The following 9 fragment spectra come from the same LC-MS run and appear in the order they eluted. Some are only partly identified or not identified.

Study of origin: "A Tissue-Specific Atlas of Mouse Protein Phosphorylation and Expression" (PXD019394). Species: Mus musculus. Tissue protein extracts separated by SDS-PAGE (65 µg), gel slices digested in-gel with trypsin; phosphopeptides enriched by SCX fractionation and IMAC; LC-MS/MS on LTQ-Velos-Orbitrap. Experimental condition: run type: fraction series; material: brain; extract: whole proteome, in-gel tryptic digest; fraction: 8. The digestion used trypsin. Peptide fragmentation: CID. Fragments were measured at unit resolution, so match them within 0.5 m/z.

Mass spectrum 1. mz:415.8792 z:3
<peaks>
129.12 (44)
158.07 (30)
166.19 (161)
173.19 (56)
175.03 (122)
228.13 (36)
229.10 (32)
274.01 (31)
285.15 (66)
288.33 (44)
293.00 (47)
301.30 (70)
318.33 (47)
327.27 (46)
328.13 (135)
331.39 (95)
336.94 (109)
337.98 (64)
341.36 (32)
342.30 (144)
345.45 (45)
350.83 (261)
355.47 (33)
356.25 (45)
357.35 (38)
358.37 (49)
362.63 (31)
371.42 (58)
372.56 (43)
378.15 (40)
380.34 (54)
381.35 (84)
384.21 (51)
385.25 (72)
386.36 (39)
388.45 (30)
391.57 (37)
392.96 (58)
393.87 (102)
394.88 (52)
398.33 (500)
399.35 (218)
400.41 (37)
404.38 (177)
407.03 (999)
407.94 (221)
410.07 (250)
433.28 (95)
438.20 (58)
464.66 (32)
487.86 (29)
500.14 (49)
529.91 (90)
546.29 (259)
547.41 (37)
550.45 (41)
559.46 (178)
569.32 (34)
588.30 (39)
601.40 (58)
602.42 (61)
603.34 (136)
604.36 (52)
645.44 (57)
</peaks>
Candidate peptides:
* KGDHYVLN[Deamidated]GNK - high
Explained intensity: 44%; Bond coverage: 6 of 10
Peak assignments: [(318.33, "y3"), (350.83, "b6²⁺"), (398.33, "b7-H2O²⁺"), (407.03, "b7²⁺"), (410.07, "p-H2O³⁺"), (433.28, "y4"), (438.20, "b4"), (546.29, "y5"), (547.41, "y5 iso1"), (559.46, "y10²⁺"), (601.40, "b5"), (645.44, "y6")]

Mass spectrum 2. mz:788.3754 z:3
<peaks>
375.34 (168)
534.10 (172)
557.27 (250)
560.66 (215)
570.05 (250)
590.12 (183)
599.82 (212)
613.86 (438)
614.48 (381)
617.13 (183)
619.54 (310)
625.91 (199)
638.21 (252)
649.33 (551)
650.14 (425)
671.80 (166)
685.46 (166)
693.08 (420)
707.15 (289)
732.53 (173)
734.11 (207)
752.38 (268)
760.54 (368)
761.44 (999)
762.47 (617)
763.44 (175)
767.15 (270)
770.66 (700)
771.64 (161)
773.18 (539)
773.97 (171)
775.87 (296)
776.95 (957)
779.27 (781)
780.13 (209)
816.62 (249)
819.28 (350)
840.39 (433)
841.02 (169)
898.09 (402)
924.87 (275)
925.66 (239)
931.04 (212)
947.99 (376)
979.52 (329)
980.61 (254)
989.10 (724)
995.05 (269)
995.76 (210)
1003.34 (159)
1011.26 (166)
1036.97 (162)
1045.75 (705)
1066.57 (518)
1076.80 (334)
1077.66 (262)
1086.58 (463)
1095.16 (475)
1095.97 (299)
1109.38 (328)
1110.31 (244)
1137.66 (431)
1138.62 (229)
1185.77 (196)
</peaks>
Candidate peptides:
* MVRPN[Deamidated]QDGTLIASC[Carbamidomethyl]SNDQTVR - low
* MVRPNQ[Deamidated]DGTLIASC[Carbamidomethyl]SNDQTVR - very low
* MVR[Deamidated]PNQDGTLIASC[Carbamidomethyl]SNDQTVR - very low
Positional isomers that this scan does not fully resolve.
Peak assignments, assuming the first: [(375.34, "y3"), (534.10, "y9²⁺"), (557.27, "b10²⁺"), (613.86, "b11²⁺"), (625.91, "y11²⁺"), (649.33, "b12²⁺"), (693.08, "b13²⁺"), (732.53, "y6"), (761.44, "y14²⁺"), (773.18, "b14²⁺"), (816.62, "b15²⁺"), (819.28, "y7 or y15²⁺"), (931.04, "b17²⁺"), (979.52, "y8"), (980.61, "y8 iso1"), (989.10, "y18²⁺"), (995.05, "b18²⁺"), (1045.75, "b19²⁺"), (1066.57, "y9"), (1095.16, "b20²⁺"), (1137.66, "y10"), (1138.62, "y10 iso1")]

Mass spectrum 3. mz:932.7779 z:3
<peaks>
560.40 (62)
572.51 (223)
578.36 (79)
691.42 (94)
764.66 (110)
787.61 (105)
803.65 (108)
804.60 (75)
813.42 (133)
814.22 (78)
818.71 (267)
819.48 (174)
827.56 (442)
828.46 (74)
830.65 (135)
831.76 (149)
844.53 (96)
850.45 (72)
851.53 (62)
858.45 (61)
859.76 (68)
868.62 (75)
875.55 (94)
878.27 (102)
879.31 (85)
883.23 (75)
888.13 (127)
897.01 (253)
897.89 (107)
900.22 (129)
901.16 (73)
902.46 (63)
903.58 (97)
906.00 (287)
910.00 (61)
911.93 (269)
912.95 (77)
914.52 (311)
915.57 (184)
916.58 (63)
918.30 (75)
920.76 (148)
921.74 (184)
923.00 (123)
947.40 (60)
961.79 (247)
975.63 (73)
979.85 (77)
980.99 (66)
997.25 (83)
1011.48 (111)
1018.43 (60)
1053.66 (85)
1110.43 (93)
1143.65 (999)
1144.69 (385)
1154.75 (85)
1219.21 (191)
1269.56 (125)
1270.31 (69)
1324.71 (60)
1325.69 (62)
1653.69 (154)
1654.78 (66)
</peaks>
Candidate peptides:
* GSNTC[Propionamide]ELVFEDC[Carbamidomethyl]KVPAANVLSQESK - very low
Peak assignments: [(560.40, "y5-H2O"), (572.51, "y11²⁺"), (578.36, "y5"), (691.42, "y6"), (813.42, "y21³⁺"), (827.56, "b14²⁺"), (858.45, "b8-NH3"), (875.55, "b8"), (888.13, "y16²⁺"), (902.46, "b16-H2O²⁺"), (961.79, "y17²⁺"), (975.63, "y9"), (1011.48, "y18²⁺"), (1053.66, "b19²⁺"), (1110.43, "b20²⁺"), (1143.65, "y11"), (1144.69, "y11 iso1"), (1219.21, "y21²⁺"), (1269.56, "y22²⁺"), (1325.69, "b24²⁺"), (1653.69, "b14"), (1654.78, "b14 iso1")]

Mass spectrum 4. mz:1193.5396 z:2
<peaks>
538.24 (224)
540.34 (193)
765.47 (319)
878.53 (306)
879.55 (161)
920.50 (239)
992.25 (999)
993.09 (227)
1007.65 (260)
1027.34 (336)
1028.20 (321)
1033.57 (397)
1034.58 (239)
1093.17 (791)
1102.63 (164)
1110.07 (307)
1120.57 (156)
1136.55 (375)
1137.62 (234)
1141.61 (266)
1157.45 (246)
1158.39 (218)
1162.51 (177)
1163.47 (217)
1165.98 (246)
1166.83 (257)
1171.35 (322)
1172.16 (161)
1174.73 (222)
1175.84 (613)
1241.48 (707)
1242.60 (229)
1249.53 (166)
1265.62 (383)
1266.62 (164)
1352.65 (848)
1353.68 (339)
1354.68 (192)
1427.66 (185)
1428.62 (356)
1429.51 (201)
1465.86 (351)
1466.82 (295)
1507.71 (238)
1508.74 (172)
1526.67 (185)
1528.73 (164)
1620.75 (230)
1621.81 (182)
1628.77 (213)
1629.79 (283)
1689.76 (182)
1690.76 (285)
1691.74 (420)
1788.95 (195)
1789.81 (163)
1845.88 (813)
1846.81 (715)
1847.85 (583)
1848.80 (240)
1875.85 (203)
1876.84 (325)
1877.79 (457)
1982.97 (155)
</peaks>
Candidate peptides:
* TVMAHGC[Carbamidomethyl]YLSEEELNIFSER at M+1 - fairly high
Explained intensity: 55%; Bond coverage: 14 of 19
Peak assignments: [(538.24, "y4"), (540.34, "b5"), (765.47, "y6"), (878.53, "y7"), (879.55, "y7 iso1"), (920.50, "b8"), (992.25, "y16²⁺"), (1007.65, "y8"), (1027.34, "y17²⁺"), (1033.57, "b9"), (1034.58, "b9 iso1"), (1093.17, "y18²⁺"), (1102.63, "b10-H2O"), (1120.57, "b10"), (1136.55, "y9"), (1137.62, "y9 iso1"), (1249.53, "b11"), (1265.62, "y10"), (1266.62, "y10 iso1"), (1352.65, "y11"), (1353.68, "y11 iso1"), (1465.86, "y12"), (1466.82, "y12 iso1"), (1507.71, "b13"), (1508.74, "b13 iso1"), (1620.75, "b14"), (1621.81, "b14 iso1"), (1628.77, "y13"), (1788.95, "y14"), (1789.81, "y14 iso1"), (1845.88, "y15"), (1846.81, "y15 iso1"), (1982.97, "y16")]

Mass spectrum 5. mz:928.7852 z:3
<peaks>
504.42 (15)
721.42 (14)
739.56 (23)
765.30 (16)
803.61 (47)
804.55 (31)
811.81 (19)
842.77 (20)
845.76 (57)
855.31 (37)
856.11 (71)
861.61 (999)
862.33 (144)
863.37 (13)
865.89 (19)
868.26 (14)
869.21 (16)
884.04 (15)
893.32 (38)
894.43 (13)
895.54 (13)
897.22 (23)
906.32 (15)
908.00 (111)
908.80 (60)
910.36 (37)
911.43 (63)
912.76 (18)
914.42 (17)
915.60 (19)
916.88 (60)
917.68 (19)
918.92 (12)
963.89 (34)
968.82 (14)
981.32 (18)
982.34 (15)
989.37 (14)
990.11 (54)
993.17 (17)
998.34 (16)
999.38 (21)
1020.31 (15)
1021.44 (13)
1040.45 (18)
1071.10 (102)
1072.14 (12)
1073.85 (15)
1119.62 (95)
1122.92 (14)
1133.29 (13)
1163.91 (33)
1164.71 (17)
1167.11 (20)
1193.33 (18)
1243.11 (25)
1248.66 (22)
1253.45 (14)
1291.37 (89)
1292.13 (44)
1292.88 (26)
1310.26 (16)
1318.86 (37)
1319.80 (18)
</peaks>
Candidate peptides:
* TTPTGWTLDQC[Carbamidomethyl]IQTGVDN[Deamidated]PGHPFIK - medium
* TTPTGWTLDQC[Carbamidomethyl]IQ[Deamidated]TGVDNPGHPFIK - very low
Positional isomers that this scan does not fully resolve.
Peak assignments, assuming the first: [(861.61, "y23³⁺"), (910.36, "y8"), (963.89, "y17²⁺"), (1071.10, "y19²⁺"), (1243.11, "y22²⁺"), (1291.37, "y23²⁺")]

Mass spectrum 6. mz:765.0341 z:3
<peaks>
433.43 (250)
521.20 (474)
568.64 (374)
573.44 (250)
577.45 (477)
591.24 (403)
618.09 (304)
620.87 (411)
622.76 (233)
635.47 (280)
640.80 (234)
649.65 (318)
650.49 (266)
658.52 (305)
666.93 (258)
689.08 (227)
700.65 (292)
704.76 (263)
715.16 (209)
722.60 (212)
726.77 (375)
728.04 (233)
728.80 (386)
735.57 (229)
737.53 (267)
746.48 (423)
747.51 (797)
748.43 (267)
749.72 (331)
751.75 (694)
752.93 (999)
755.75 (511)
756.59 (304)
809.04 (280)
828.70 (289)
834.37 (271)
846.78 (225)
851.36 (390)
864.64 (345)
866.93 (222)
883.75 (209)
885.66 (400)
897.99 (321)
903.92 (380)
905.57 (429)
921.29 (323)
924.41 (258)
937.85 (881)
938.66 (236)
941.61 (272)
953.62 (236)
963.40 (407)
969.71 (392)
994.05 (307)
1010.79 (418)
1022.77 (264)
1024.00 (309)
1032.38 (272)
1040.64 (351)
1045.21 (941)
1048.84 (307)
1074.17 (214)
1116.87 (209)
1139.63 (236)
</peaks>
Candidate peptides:
* RISAEGVDIVLDC[Carbamidomethyl]LC[Carbamidomethyl]GDNTGK at M+1 - low
Peak assignments: [(521.20, "b10²⁺"), (573.44, "y6-H2O"), (577.45, "b11²⁺"), (591.24, "y6"), (715.16, "b13²⁺"), (828.70, "b8"), (864.64, "y8"), (937.85, "b17²⁺"), (941.61, "b9"), (1040.64, "b10"), (1045.21, "b19²⁺"), (1139.63, "y10")]

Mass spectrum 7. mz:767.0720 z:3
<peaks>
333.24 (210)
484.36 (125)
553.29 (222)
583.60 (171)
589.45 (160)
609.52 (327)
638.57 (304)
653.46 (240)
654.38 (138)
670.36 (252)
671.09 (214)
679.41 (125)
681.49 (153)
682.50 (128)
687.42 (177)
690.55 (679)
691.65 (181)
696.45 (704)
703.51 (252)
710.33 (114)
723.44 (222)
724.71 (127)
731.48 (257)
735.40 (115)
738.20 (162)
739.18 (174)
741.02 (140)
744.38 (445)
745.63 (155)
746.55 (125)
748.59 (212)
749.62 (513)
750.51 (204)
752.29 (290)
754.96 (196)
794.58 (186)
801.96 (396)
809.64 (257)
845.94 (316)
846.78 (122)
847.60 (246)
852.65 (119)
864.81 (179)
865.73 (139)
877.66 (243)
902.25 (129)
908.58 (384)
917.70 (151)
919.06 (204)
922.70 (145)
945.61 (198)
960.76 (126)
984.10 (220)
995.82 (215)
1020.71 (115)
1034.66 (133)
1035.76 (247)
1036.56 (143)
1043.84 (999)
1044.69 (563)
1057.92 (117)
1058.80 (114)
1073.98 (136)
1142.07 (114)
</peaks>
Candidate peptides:
* VLPWLSPEVLQ[Deamidated]QNLQGYDAK - medium
* VLPWLSPEVLQQ[Deamidated]NLQGYDAK - very low
Positional isomers that this scan does not fully resolve.
Peak assignments, assuming the first: [(333.24, "y3"), (553.29, "y5"), (583.60, "y10²⁺"), (609.52, "b5"), (681.49, "y6"), (696.45, "b6 or b12²⁺"), (744.38, "b13-H2O²⁺"), (794.58, "y7"), (845.94, "y15²⁺"), (908.58, "y8"), (922.70, "b8"), (984.10, "b17²⁺"), (995.82, "y17²⁺"), (1043.84, "y18²⁺")]

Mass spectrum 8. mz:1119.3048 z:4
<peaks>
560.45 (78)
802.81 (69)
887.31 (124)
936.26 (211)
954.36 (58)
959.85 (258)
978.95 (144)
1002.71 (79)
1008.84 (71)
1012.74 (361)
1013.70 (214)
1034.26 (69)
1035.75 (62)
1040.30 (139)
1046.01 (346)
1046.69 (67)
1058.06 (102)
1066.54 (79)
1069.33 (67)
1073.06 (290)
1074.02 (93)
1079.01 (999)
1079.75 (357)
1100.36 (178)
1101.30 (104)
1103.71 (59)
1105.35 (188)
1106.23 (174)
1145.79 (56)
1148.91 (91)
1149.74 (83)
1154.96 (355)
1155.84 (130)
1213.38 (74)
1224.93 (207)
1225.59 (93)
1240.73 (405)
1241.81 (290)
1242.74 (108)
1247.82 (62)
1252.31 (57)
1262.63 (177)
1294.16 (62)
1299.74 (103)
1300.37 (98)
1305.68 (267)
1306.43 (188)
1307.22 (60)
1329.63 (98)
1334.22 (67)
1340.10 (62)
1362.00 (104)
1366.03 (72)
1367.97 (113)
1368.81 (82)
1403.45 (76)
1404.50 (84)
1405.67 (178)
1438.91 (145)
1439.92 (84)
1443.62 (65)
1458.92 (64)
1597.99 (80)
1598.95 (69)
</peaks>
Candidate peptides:
* ELSHHEFFMPGLVDTHIHAPQYAFAGSNVDLPLLEWLNK at M+1 - low
* ELSHHEFFMPGLVDTHIHAPQYAFAGSN[Deamidated]VDLPLLEWLNK - very low
* ELSHHEFFMPGLVDTHIHAPQ[Deamidated]YAFAGSNVDLPLLEWLNK - very low
Peak assignments, assuming the first: [(560.45, "y4"), (959.85, "b25³⁺"), (1012.74, "y8"), (1013.70, "y8 iso1"), (1079.01, "b29³⁺"), (1100.36, "b19²⁺"), (1154.96, "b31³⁺"), (1224.93, "b33³⁺"), (1240.73, "y10"), (1241.81, "y10 iso1"), (1247.82, "y33³⁺"), (1262.63, "b34³⁺"), (1294.16, "b22²⁺"), (1305.68, "b35³⁺"), (1329.63, "b23²⁺"), (1403.45, "b24²⁺"), (1438.91, "b25²⁺"), (1597.99, "y14"), (1598.95, "y14 iso1")]

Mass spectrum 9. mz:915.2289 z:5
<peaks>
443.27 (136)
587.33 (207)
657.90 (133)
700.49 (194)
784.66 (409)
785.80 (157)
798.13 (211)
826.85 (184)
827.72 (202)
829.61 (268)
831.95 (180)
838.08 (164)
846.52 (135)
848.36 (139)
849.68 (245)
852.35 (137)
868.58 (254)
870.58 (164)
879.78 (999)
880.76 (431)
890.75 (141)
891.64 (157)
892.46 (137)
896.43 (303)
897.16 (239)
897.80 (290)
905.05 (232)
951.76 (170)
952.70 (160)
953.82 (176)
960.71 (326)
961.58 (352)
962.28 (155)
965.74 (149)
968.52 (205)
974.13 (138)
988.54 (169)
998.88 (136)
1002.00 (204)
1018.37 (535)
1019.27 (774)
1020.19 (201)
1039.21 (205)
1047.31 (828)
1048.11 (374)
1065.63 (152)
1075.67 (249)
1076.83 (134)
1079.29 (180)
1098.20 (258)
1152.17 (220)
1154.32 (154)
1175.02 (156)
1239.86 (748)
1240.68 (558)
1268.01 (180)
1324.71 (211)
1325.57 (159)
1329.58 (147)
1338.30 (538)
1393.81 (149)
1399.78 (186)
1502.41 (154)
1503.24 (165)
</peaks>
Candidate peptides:
* ITVEEALAHPYLEQYYDPTDEPVAEEPFTFDMELDDLPK at M+2 - fairly high
Explained intensity: 32%; Bond coverage: 12 of 38
Peak assignments: [(443.27, "b4"), (587.33, "y5"), (700.49, "y6"), (784.66, "y13²⁺"), (798.13, "b14²⁺"), (827.72, "b8"), (829.61, "y7"), (879.78, "b15²⁺"), (960.71, "y8"), (998.88, "y17²⁺"), (1047.31, "y18²⁺"), (1075.67, "y9"), (1076.83, "y9 iso1"), (1239.86, "b21²⁺"), (1502.41, "b26²⁺")]